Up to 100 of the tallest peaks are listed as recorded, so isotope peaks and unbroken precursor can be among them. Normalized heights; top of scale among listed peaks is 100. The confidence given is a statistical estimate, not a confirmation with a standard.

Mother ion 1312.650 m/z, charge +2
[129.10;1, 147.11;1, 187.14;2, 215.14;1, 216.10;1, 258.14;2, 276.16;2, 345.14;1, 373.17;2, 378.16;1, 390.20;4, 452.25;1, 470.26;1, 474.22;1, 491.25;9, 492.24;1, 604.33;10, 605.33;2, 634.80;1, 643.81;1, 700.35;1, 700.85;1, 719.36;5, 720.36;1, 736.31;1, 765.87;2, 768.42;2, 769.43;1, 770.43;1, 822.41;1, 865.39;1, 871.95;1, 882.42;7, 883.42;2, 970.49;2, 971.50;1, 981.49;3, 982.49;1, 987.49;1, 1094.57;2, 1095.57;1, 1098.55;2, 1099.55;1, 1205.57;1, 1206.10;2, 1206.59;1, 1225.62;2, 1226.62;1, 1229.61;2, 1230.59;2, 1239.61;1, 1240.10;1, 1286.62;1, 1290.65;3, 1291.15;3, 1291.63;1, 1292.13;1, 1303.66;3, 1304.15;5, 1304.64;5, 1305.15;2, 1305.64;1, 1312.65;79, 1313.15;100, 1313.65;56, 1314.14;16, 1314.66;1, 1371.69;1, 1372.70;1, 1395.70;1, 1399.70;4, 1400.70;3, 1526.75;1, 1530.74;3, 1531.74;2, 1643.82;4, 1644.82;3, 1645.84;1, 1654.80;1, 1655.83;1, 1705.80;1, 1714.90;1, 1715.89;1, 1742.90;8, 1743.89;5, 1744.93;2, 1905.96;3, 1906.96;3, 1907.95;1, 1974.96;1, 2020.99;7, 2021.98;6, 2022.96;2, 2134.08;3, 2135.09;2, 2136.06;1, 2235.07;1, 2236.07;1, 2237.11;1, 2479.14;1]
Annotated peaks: 147.11 is y1 +K, 276.16 is y2 +E, 390.20 is y3 +N, 491.25 is y4 +T, 604.33 is y5 +I, 719.36 is y6 +D, 882.42 is y7 +Y, 981.49 is y8 +V, 1094.57 is y9 +L, 1225.62 is y10 +M, 1395.70 is y12 +GI, 1526.75 is y13 +M, 1654.80 is y15 +GA, 987.49 is y17²⁺ +YR, 1205.57 is y21²⁺, 215.14 is b2 +TI, 970.49 is b8, 1098.55 is b10 +GA, 1229.61 is b11 +M, 1286.62 is b12 +G, 643.81 is b12²⁺, 1399.70 is b13 +I, 700.35 is b13²⁺, 1530.74 is b14 +M, 765.87 is b14²⁺, 1643.82 is b15 +L, 822.41 is b15²⁺, 1742.90 is b16 +V, 871.95 is b16²⁺, 1905.96 is b17 +Y, 2020.99 is b18 +D, 2134.08 is b19 +I, 1239.61 is b22²⁺ +TNE, 129.10 is y1-H2O, 258.14 is y2-H2O, 373.17 is y3-NH3, 474.22 is y4-NH3, 865.39 is y7-NH3, 470.26 is b5-H2O, 634.80 is b12-H2O²⁺, 1230.59 is b22-H2O²⁺, 187.14 is a2, 1714.90 is a16, 1303.66 is precursor-H2O²⁺, 1304.15 is precursor-NH3²⁺, 1312.65 is precursor²⁺, 216.10 is int(TN), 345.14 is int(TNE), 378.16 is int(VYD), 492.24 is y4 M+1, 605.33 is y5 M+1, 700.85 is b13²⁺ M+1, 720.36 is y6 M+1, 883.42 is y7 M+1, 971.50 is b8 M+1, 982.49 is y8 M+1, 1095.57 is y9 M+1, 1099.55 is b10 M+1, 1226.62 is y10 M+1, 1240.10 is b22²⁺ M+1, 1304.64 is precursor-NH3²⁺ M+1, 1305.15 is precursor-NH3²⁺ M+2, 1305.64 is precursor-NH3²⁺ M+3, 1313.15 is precursor²⁺ M+1, 1313.65 is precursor²⁺ M+2, 1400.70 is b13 M+1, 1531.74 is b14 M+1, 1644.82 is b15 M+1, 1645.84 is b15 M+2, 1715.89 is a16 M+1, 1743.89 is b16 M+1, 1906.96 is b17 M+1, 2135.09 is b19 M+1
Best hit: TITTAYYRGAMGIMLVYDITNEK - 0.90
Chemical formula: C117H186N28O36S2 | Calculated mass: 2623.3026 Da | Observed mass: 2623.285 Da

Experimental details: The biological source of the sample is Homo sapiens. Digestion protease: trypsin. These are HCD spectra.